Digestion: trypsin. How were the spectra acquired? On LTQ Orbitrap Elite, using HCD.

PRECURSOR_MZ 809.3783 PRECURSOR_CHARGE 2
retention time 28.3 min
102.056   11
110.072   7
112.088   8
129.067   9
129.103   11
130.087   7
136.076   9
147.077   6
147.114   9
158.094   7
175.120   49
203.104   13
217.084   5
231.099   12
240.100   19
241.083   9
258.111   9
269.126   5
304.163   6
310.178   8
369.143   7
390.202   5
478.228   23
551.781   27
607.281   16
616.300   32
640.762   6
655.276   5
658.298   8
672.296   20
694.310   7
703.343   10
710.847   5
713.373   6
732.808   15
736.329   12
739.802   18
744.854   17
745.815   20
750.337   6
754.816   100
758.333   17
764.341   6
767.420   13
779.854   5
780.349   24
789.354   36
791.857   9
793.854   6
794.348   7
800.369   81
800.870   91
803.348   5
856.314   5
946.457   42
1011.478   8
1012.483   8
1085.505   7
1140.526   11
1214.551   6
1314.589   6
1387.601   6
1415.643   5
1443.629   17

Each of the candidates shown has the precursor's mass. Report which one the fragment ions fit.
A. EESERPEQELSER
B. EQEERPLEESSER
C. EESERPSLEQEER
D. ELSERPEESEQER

EQEERPLEESSER, listed as B.

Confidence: 99%
Peak assignments: 800.87 [p-NH3(2+)] | 800.37 [p-H2O(2+)] | 175.12 [y1] | 946.46 [y8] | 616.30 [y10(2+)] | 551.78 [y9(2+)] | 478.23 [y4] | 672.30 [b5] | 240.10 [b2-H2O] | 744.85 [y12(2+)] | 1443.63 [b12] | 1140.53 [b9] | 102.06 [a1] | 258.11 [b2] | 241.08 [b2-NH3] | 1012.48 [b8 M+1] | 1011.48 [b8] | 112.09 [imm R-NH3] | 369.14 [b3-H2O] | 158.09 [y1-NH3] | 304.16 [y2] | 1314.59 [b11] | 1415.64 [a12] | 217.08 [int(ES)] | 655.28 [b5-NH3]